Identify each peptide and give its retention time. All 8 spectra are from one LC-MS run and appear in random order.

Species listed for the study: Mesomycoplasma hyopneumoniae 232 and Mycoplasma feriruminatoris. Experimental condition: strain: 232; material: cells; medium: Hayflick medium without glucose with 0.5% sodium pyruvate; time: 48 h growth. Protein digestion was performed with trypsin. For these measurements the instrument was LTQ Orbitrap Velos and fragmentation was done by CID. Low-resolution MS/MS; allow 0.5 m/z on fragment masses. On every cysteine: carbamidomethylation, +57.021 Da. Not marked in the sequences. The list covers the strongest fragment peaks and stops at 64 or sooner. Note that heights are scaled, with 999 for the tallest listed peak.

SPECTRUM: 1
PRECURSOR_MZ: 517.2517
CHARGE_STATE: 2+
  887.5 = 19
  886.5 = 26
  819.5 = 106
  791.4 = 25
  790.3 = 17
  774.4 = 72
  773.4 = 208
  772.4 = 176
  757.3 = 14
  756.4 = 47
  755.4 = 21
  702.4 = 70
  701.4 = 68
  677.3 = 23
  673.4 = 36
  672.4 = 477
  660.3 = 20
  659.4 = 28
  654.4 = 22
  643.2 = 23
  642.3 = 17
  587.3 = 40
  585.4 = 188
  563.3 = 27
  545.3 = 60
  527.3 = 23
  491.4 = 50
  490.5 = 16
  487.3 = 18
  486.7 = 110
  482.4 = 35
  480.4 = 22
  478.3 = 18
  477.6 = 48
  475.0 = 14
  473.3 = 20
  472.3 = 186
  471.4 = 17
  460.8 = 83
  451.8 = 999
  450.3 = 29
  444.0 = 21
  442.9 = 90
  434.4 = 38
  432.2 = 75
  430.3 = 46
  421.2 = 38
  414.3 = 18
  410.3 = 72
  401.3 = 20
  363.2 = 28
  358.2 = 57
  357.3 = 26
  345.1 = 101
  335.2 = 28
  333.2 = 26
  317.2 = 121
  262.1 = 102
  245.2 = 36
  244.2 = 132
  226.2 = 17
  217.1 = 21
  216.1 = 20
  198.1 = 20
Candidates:
  FNANDDLPK (confident)
Ions assigned:
| m/z | ion |
|---|---|
| 244.2 | y2 |
| 262.1 | b2 |
| 333.2 | b3 |
| 357.3 | y3 |
| 472.3 | y4 |
| 473.3 | y4 13C |
| 587.3 | y5 |
| 677.3 | b6 |
| 701.4 | y6 |
| 755.4 | y7-NH3 |
| 772.4 | y7 |
| 773.4 | b7-NH3 |
| 774.4 | b7-NH3 13C |
| 790.3 | b7 |
| 886.5 | y8 |
Recorded at 44.3 min

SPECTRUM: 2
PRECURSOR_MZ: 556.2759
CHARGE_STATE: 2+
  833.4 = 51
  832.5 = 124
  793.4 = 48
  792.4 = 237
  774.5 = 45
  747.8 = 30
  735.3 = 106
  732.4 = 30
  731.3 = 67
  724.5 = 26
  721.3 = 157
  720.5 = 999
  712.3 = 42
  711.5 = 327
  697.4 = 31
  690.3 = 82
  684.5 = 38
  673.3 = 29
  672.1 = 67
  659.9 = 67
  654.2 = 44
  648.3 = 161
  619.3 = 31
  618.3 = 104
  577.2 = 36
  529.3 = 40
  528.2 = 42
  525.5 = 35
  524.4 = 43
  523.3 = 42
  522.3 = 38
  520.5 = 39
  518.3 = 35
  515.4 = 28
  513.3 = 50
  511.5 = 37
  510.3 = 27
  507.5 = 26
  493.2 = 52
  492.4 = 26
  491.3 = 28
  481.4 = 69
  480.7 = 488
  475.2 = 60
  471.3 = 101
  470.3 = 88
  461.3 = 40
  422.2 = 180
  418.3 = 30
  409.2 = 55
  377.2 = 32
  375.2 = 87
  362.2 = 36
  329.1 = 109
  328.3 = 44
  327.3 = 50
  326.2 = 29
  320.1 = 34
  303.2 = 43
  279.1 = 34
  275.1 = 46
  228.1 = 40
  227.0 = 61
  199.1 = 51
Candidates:
  DGFGSLIM[Oxidation]QK (confident)
Ions assigned:
| m/z | ion |
|---|---|
| 275.1 | y2 |
| 320.1 | b3 |
| 377.2 | b4 |
| 422.2 | y3 |
| 470.3 | y8^2+ |
| 577.2 | b6 |
| 648.3 | y5 |
| 690.3 | b7 |
| 735.3 | y6 |
| 792.4 | y7 |
| 793.4 | y7 13C |
Recorded at 66.9 min

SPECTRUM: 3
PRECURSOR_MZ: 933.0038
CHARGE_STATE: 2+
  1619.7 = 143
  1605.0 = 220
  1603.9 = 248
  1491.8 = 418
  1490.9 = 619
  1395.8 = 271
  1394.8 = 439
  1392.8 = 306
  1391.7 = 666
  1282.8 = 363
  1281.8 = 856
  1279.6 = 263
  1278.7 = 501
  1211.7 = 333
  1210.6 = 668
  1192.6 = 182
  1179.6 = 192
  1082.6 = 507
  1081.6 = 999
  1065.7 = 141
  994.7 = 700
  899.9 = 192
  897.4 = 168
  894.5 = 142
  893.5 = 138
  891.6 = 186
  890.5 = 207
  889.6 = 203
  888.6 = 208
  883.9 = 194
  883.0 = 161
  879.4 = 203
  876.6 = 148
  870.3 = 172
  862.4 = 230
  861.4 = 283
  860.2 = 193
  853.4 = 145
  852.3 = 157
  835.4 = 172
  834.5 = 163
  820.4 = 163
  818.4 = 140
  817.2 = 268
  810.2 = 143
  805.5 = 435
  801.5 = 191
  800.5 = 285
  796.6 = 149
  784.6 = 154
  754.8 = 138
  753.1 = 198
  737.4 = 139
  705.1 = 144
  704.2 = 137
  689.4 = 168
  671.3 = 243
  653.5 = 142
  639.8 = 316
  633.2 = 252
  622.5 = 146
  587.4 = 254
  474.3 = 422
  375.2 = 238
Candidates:
  AAISQLAESGHNVIVIDK (probable)
Ions assigned:
| m/z | ion |
|---|---|
| 375.2 | y3 |
| 474.3 | y4 |
| 587.4 | y5 |
| 639.8 | b13^2+ |
| 784.6 | b8 |
| 796.6 | y15-H2O^2+ |
| 800.5 | y7 |
| 801.5 | y7 13C |
| 805.5 | y15^2+ |
| 860.2 | b17^2+ |
| 994.7 | y9 |
| 1065.7 | b11 |
| 1081.6 | y10 |
| 1082.6 | y10 13C |
| 1179.6 | b12 |
| 1210.6 | y11 |
| 1211.7 | y11 13C |
| 1278.7 | b13 |
| 1279.6 | b13 13C |
| 1281.8 | y12 |
| 1282.8 | y12 13C |
| 1391.7 | b14 |
| 1392.8 | b14 13C |
| 1394.8 | y13 |
| 1395.8 | y13 13C |
| 1490.9 | b15 |
| 1491.8 | b15 13C |
| 1603.9 | b16 |
| 1605.0 | b16 13C |
Recorded at 66.9 min

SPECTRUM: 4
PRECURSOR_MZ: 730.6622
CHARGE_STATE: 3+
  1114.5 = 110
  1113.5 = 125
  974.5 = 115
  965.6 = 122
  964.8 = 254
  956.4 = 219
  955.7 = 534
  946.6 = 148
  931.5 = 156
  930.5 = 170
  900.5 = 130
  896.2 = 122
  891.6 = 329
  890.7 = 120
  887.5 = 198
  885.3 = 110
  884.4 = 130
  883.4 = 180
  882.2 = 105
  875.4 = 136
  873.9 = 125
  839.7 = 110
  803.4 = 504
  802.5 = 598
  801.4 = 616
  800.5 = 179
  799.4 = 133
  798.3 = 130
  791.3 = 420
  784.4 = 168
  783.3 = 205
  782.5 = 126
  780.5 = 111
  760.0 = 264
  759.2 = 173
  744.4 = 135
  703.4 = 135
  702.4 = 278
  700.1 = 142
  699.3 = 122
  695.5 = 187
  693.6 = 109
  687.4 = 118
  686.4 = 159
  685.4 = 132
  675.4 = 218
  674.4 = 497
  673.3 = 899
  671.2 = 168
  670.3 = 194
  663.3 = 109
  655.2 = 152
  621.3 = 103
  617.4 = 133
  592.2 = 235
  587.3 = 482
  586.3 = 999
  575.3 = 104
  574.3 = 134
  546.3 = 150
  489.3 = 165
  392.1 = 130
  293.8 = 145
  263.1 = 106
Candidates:
  VYESLQYDDFEGASPWQR (confident)
Ions assigned:
| m/z | ion |
|---|---|
| 263.1 | b2 |
| 293.8 | y4^2+ |
| 392.1 | b3 |
| 489.3 | y3 |
| 574.3 | b5-H2O |
| 586.3 | y4 |
| 587.3 | y4 13C |
| 592.2 | b5 |
| 673.3 | y5 |
| 674.4 | y5 13C |
| 686.4 | b11-H2O^2+ |
| 695.5 | b11^2+ |
| 744.4 | y6 |
| 783.3 | y7-H2O |
| 801.4 | y7 |
| 883.4 | b7 |
| 884.4 | b7 13C |
| 930.5 | y8 |
| 1113.5 | b9 |
| 1114.5 | b9 13C |
Recorded at 84.1 min

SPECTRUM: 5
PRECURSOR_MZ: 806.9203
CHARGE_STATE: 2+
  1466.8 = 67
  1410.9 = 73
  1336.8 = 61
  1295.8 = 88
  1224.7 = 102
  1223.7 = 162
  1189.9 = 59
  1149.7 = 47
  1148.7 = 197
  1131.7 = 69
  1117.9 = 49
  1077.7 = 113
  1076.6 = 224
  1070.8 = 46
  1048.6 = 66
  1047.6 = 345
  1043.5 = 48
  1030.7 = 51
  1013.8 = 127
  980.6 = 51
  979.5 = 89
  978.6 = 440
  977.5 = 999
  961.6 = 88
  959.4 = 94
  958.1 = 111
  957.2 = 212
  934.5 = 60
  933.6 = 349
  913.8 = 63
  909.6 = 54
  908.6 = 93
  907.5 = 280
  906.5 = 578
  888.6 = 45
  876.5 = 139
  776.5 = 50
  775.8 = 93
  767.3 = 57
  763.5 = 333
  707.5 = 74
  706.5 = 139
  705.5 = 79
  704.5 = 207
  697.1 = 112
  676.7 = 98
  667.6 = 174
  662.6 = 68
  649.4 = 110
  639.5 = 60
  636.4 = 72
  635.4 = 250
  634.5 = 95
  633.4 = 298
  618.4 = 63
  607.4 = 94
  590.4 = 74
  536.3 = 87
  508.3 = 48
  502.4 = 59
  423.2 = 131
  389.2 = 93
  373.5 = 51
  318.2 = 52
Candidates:
  TTDFTNGLNFEILK (probable)
Ions assigned:
| m/z | ion |
|---|---|
| 318.2 | b3 |
| 373.5 | y3 |
| 502.4 | y4 |
| 639.5 | y11-H2O^2+ |
| 649.4 | y5 |
| 697.1 | y12-H2O^2+ |
| 763.5 | y6 |
| 876.5 | y7 |
| 933.6 | y8 |
| 934.5 | y8 13C |
| 1030.7 | y9-NH3 |
| 1047.6 | y9 |
| 1048.6 | y9 13C |
| 1131.7 | y10-NH3 |
| 1148.7 | y10 |
| 1149.7 | y10 13C |
| 1295.8 | y11 |
| 1336.8 | b12-NH3 |
| 1410.9 | y12 |
| 1466.8 | b13 |
Recorded at 92.3 min

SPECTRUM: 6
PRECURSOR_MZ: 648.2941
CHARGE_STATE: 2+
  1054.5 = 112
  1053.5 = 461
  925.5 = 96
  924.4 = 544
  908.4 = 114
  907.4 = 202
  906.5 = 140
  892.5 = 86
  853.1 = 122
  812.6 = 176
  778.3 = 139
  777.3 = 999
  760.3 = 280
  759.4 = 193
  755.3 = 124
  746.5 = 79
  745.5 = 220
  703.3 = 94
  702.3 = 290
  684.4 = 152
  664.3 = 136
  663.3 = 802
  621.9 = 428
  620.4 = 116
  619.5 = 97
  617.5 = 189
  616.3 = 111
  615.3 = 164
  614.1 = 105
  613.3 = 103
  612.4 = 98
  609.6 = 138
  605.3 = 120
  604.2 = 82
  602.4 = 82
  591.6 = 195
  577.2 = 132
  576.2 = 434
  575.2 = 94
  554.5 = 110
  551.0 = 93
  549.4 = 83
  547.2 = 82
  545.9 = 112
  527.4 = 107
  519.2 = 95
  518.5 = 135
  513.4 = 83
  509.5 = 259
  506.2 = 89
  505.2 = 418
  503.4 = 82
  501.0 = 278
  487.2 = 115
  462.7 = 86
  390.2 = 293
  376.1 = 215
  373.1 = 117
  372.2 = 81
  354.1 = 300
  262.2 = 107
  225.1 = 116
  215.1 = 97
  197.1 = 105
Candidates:
  EIEFNSAENDK (confident)
Ions assigned:
| m/z | ion |
|---|---|
| 215.1 | a2 |
| 225.1 | b2-H2O |
| 262.2 | y2 |
| 354.1 | b3-H2O |
| 372.2 | b3 |
| 376.1 | y3 |
| 462.7 | y8^2+ |
| 487.2 | y4-H2O |
| 505.2 | y4 |
| 506.2 | y4 13C |
| 519.2 | b4 |
| 527.4 | y9^2+ |
| 576.2 | y5 |
| 577.2 | y5 13C |
| 615.3 | b5-H2O |
| 663.3 | y6 |
| 664.3 | y6 13C |
| 702.3 | b6-H2O |
| 760.3 | y7-NH3 |
| 777.3 | y7 |
| 778.3 | y7 13C |
| 907.4 | y8-NH3 |
| 908.4 | y8-NH3 13C |
| 924.4 | y8 |
| 925.5 | y8 13C |
| 1053.5 | y9 |
| 1054.5 | y9 13C |
Recorded at 42.9 min

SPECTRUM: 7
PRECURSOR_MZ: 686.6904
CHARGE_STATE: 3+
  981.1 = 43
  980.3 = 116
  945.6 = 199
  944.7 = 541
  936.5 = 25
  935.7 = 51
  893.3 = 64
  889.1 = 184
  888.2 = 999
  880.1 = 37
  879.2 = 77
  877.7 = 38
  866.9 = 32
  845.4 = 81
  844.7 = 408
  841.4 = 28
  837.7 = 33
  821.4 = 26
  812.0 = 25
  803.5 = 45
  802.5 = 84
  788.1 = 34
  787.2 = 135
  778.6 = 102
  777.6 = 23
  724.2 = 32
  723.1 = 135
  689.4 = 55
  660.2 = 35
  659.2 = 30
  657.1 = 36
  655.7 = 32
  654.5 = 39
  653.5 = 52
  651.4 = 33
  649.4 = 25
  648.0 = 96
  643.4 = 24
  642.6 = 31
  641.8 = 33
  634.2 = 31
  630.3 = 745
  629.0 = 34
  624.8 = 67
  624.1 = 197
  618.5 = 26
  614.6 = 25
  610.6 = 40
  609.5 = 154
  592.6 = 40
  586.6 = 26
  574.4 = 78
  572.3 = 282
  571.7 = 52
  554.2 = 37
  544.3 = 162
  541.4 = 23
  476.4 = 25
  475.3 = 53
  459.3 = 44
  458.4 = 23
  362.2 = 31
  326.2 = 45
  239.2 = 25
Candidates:
  VALSDQNLSSQLIDVHYR (confident)
Ions assigned:
| m/z | ion |
|---|---|
| 475.3 | y3 |
| 572.3 | b11^2+ |
| 574.4 | y4 |
| 609.5 | y10^2+ |
| 630.3 | y16^3+ |
| 689.4 | y5 |
| 723.1 | y12^2+ |
| 787.2 | y13^2+ |
| 802.5 | y6 |
| 803.5 | y6 13C |
| 841.4 | b8 |
| 844.7 | y14^2+ |
| 888.2 | y15^2+ |
| 944.7 | y16^2+ |
| 980.3 | y17^2+ |
Recorded at 75.4 min

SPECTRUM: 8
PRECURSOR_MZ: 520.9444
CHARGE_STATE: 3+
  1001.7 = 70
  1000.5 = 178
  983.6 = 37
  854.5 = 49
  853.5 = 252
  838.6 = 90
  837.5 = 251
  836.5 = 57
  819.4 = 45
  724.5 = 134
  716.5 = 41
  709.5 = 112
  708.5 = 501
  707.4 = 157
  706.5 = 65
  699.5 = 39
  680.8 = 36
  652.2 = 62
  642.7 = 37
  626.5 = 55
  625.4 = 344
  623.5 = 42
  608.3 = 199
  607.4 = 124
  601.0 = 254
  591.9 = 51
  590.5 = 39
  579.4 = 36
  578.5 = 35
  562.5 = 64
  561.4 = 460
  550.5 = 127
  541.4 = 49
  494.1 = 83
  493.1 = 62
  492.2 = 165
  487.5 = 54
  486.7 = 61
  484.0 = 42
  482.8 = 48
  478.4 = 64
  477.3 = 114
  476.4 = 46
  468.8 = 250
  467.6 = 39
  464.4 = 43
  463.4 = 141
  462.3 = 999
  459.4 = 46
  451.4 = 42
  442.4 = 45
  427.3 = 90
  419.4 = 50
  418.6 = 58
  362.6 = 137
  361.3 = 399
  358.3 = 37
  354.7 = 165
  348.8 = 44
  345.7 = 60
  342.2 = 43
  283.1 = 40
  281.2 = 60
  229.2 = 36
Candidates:
  SGNGPVLVEFVTWR (confident)
Ions assigned:
| m/z | ion |
|---|---|
| 281.2 | y4^2+ |
| 354.7 | y5^2+ |
| 361.3 | y2 |
| 427.3 | b9^2+ |
| 462.3 | y3 |
| 463.4 | y3 13C |
| 468.8 | y7^2+ |
| 550.5 | b11^2+ |
| 561.4 | y4 |
| 562.5 | y4 13C |
| 601.0 | b12^2+ |
| 607.4 | b7-H2O |
| 608.3 | b7-NH3 |
| 623.5 | y10^2+ |
| 625.4 | b7 |
| 626.5 | b7 13C |
| 706.5 | b8-H2O |
| 707.4 | b8-NH3 |
| 708.5 | y5 |
| 709.5 | y5 13C |
| 724.5 | b8 |
| 836.5 | b9-NH3 |
| 837.5 | y6 |
| 838.6 | y6 13C |
| 853.5 | b9 |
| 854.5 | b9 13C |
| 1000.5 | b10 |
| 1001.7 | b10 13C |
Recorded at 97.6 min